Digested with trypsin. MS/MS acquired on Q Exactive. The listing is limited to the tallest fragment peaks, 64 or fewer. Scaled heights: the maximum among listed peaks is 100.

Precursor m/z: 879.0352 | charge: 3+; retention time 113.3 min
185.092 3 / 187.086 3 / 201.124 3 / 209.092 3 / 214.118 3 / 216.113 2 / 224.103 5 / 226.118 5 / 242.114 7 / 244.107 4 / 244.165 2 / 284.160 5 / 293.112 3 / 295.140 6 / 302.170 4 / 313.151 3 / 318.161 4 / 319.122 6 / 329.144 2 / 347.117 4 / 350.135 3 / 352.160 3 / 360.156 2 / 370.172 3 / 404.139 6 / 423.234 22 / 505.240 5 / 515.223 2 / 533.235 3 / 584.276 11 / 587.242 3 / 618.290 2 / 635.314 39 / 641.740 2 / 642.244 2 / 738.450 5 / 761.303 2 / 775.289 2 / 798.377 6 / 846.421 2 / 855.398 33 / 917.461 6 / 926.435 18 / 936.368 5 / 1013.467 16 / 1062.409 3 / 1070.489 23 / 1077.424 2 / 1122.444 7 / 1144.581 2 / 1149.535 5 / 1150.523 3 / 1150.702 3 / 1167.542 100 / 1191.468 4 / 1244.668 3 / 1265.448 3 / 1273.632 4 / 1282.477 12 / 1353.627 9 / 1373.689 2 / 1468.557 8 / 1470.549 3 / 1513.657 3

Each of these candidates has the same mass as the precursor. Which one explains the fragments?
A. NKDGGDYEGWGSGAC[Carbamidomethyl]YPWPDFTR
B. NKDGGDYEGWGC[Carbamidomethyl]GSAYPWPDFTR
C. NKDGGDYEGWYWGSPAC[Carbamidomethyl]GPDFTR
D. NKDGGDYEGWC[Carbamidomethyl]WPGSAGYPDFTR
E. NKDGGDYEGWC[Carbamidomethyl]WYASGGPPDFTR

Answer: D (NKDGGDYEGWC[Carbamidomethyl]WPGSAGYPDFTR). Looking at matched b and y ions, we get 7 for A, 7 for B, 7 for C, 18 for D and 14 for E.

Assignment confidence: 99%
Peaks accounted for:
| m/z | ion |
|---|---|
| 216.11 | internal GW-CO |
| 224.10 | internal PGS-H2O |
| 226.12 | b2-NH3 |
| 242.11 | internal PGS |
| 244.11 | internal GW |
| 293.11 | internal YE |
| 313.15 | internal PGSA |
| 318.16 | y5^2 |
| 319.12 | internal WC[Carbamidomethyl]-CO |
| 347.12 | internal WC[Carbamidomethyl] |
| 350.14 | internal YEG |
| 360.16 | internal PDF |
| 370.17 | internal PGSAG |
| 404.14 | internal GWC[Carbamidomethyl] |
| 423.23 | y3 |
| 533.24 | internal PGSAGY |
| 584.28 | y11^2 |
| 587.24 | b6 |
| 618.29 | y5-NH3 |
| 635.31 | y5 |
| 641.74 | b11^2 |
| 642.24 | b11^2 iso1 |
| 798.38 | y6 |
| 855.40 | y7 |
| 926.44 | y8 |
| 936.37 | b9 |
| 1013.47 | y9 |
| 1070.49 | y10 |
| 1122.44 | b10 |
| 1149.54 | y11-H2O |
| 1150.52 | y11-NH3 |
| 1167.54 | y11 |
| 1265.45 | b11-NH3 |
| 1282.48 | b11 |
| 1353.63 | y12 |
| 1468.56 | b12 |
| 1513.66 | y13 |